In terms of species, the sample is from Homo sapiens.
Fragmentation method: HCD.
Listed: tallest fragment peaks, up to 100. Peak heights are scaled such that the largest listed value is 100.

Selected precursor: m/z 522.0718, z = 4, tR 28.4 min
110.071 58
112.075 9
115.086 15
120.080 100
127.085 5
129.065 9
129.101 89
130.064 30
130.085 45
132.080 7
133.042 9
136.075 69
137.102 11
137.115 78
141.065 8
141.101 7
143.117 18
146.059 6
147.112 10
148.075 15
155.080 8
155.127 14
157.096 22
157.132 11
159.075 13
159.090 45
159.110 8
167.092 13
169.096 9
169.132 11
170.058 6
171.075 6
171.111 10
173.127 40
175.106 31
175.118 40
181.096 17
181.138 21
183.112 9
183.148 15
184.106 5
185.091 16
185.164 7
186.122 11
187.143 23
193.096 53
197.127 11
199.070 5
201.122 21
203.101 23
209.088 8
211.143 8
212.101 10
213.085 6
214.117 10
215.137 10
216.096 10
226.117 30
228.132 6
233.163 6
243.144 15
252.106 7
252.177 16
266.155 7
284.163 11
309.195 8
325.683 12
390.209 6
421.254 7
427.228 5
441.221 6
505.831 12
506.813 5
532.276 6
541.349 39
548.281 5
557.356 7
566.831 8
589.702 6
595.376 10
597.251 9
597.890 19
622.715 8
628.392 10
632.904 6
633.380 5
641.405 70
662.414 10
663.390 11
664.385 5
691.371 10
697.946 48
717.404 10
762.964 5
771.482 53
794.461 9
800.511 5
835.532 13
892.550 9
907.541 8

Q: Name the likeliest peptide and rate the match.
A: TTVNKFLSLANKRLPVKR (near certain)

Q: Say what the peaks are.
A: 175.118 -> y1 | 505.831 -> y8 2+ | 541.349 -> y9 2+ | 597.890 -> y10 2+ | 641.405 -> y11 2+ | 697.946 -> y12 2+ | 771.482 -> y13 2+ | 835.532 -> y14 2+ | 557.356 -> y14 3+ | 892.550 -> y15 2+ | 595.376 -> y15 3+ | 628.392 -> y16 3+ | 203.101 -> b2 | 691.371 -> b6 | 762.964 -> y13-NH3 2+ | 185.091 -> b2-H2O | 284.163 -> b3-H2O | 175.106 -> a2 | 390.209 -> internal NKF | 120.080 -> imm F